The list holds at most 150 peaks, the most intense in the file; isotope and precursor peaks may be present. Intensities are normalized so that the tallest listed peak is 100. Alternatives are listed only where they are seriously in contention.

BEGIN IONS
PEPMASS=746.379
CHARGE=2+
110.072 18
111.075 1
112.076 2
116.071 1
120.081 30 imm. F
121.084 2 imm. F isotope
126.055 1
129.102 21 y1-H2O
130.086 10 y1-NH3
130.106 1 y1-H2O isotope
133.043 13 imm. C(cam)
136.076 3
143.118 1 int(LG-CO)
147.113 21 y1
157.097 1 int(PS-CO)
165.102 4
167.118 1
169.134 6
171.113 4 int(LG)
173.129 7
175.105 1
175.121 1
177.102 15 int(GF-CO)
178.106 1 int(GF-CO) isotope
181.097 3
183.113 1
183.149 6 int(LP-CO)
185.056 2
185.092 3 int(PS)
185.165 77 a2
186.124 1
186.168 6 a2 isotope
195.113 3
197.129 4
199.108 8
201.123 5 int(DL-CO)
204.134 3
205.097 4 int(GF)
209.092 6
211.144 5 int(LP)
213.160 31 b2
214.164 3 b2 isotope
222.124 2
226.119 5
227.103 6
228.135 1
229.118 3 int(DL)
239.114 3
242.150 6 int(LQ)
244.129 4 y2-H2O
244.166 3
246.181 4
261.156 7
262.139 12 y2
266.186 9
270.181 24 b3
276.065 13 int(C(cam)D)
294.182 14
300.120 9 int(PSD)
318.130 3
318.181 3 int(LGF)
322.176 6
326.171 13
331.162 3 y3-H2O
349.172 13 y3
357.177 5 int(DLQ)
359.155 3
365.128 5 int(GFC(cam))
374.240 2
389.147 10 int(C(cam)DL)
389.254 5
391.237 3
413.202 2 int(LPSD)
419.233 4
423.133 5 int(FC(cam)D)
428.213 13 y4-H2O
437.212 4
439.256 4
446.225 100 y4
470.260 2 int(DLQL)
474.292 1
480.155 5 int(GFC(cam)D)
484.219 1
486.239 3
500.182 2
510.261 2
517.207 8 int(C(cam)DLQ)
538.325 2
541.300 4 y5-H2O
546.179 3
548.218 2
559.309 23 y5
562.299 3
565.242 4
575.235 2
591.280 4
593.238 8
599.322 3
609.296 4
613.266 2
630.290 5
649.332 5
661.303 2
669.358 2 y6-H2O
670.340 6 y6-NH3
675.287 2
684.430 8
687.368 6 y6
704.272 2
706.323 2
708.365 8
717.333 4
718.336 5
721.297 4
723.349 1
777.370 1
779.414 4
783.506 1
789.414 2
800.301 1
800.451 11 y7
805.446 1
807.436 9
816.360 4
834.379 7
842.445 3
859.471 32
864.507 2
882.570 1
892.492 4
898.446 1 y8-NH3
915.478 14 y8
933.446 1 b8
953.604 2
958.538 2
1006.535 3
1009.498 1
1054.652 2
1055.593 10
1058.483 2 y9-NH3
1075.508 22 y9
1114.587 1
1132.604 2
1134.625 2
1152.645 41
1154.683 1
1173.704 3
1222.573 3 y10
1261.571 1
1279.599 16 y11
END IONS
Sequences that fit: {"VLGFC(cam)DLQLPSDK": "99%"}
Explained intensity: 60% | Cleavages seen: 11 of 12 | Measured neutral mass: 1490.743 Da | Order not shown by the fragments: V1-L2

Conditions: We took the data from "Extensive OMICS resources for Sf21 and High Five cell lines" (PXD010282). Species in the dataset: Spodoptera frugiperda and Trichoplusia ni. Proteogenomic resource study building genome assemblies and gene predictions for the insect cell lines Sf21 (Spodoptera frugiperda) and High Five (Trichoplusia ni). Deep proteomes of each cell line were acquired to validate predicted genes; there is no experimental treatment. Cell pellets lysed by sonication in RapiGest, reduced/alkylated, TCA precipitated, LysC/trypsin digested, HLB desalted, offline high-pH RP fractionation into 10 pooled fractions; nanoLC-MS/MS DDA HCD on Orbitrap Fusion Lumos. The digestion used trypsin. Multiply charged fragments may be listed at their singly charged m/z, since the data were charge-deconvoluted.